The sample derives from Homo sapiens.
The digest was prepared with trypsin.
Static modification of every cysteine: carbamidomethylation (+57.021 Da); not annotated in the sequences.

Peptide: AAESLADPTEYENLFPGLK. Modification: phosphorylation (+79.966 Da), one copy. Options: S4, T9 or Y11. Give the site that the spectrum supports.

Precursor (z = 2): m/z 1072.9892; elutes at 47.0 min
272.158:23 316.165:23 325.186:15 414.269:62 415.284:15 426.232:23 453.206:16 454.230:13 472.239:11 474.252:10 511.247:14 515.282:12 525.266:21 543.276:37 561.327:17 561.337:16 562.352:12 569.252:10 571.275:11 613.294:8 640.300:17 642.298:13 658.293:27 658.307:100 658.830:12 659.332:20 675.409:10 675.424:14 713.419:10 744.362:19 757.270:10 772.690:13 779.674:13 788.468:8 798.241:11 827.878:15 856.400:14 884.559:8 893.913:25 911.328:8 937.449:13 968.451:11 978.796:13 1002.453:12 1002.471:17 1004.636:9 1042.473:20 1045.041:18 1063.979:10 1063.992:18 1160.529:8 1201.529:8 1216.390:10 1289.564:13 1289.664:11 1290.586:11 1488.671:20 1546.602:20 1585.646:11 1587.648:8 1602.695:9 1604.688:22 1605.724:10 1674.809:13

Looking at b9 at 856.400, y9 at 1160.529 and y10 at 1289.564, the match is with Y11, not with T9. Supporting ion data: b6 at 543.276, b7 at 658.307 and y15²⁺ at 893.913. Fit: Y11, not S4. The peptide is AAESLADPTEY[Phospho]ENLFPGLK; the site is Y11.

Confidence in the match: 99%
Fragment matches:
272.158: internal SLA
414.269: y4
454.230: b5-H2O
472.239: b5
515.282: a6
525.266: b6-H2O
543.276: b6
561.337: y5
640.300: b7-H2O
658.307: b7
788.468: y7
856.400: b9
893.913: y15²⁺
1063.992: p-H2O²⁺
1160.529: y9
1289.564: y10
1602.695: y13